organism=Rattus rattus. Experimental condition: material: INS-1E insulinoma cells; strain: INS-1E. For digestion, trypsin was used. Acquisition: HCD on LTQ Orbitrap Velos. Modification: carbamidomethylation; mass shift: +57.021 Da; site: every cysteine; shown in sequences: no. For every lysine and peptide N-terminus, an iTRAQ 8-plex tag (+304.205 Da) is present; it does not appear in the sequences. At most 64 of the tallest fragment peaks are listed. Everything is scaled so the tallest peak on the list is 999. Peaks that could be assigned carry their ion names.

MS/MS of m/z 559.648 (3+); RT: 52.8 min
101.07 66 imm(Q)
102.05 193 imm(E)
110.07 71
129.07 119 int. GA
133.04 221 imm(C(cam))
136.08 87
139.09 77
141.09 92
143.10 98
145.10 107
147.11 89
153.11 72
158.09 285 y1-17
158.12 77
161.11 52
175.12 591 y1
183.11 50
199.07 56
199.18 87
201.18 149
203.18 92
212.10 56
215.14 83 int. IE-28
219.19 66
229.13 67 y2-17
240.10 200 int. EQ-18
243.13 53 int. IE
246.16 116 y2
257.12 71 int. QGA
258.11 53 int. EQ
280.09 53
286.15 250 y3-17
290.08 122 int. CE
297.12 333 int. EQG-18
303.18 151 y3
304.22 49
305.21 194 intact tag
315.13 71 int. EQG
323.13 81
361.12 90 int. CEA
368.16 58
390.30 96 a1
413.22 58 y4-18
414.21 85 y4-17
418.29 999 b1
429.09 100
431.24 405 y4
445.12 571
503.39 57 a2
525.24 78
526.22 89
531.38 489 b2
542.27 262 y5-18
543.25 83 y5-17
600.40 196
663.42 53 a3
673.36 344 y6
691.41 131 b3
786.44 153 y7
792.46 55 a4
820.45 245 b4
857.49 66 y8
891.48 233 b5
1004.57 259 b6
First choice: LICEALIEQGAR
Certainty: secure
Modified residues: only the fixed ones
Calculated mass: 1675.9234 Da
Share of listed intensity explained: 74%
Bond coverage: 10 of 11
Protein: Ankyrin repeat domain containing 50 (Ankrd50, F1LWB9)
Neutral mass: 1675.922 Da
Order not fixed by the main ion series: I7-E8